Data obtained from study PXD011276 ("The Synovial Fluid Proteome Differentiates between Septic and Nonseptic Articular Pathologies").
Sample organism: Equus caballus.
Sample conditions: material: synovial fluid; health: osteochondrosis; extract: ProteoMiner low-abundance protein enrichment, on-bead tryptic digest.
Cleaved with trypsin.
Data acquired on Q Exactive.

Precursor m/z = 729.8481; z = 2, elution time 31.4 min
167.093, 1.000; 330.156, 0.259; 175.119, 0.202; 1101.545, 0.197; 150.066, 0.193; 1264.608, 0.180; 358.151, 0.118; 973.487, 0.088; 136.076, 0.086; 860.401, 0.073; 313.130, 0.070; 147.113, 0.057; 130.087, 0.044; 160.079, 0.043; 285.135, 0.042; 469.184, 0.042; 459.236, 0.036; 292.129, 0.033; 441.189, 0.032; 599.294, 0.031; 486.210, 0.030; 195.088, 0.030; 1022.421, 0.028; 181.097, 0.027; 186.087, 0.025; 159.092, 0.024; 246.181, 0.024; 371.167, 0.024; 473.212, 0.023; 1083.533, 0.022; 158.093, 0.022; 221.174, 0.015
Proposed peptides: {"[+57.0215]-HYQINQQWER": "55%", "H[+57.0215]YQINQQWER": "35%"}
The doubt is over which residue is modified.
Source protein: Fibronectin (FN1, Q28377) | Organism: Equus caballus | Observed mass: 1457.682 Da
Annotated peaks, taking the likeliest candidate: {"imm Y": 136.08, "y1-NH3": 158.09, "imm W": 159.09, "a1": 167.09, "y1": 175.12, "b1": 195.09, "int. YQ": 292.13, "a2": 330.16, "b2": 358.15, "int. NQQ": 371.17, "b3-NH3": 469.18, "y3-NH3": 473.21, "b3": 486.21, "b4": 599.29, "y6": 860.40, "y7": 973.49, "y8-H2O": 1083.53, "y8": 1101.55, "y9": 1264.61}